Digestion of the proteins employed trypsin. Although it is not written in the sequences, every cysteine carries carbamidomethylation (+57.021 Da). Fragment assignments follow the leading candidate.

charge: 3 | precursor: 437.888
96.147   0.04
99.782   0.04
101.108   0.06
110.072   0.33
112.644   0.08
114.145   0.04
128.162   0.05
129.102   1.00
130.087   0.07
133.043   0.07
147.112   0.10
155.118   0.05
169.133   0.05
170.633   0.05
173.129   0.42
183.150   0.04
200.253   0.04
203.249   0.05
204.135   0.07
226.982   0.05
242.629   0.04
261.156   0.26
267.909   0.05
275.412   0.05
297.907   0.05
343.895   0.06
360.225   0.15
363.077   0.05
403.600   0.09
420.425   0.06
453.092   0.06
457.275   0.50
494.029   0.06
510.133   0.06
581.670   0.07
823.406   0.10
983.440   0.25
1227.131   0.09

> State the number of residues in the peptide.
12 residues.

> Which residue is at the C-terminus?
Residue: lysine (K).

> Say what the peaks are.
y1 = 147.112; y2 = 204.135; y3 = 261.156; y4 = 360.225; y5 = 457.275; y8 = 823.406; y9 = 983.440; y1-H2O = 129.102; y1-NH3 = 130.087; a1 = 101.108; imm H = 110.072; imm C(cam) = 133.043

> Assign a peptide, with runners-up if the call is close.
KTVCNDHPVGGK, high, 99%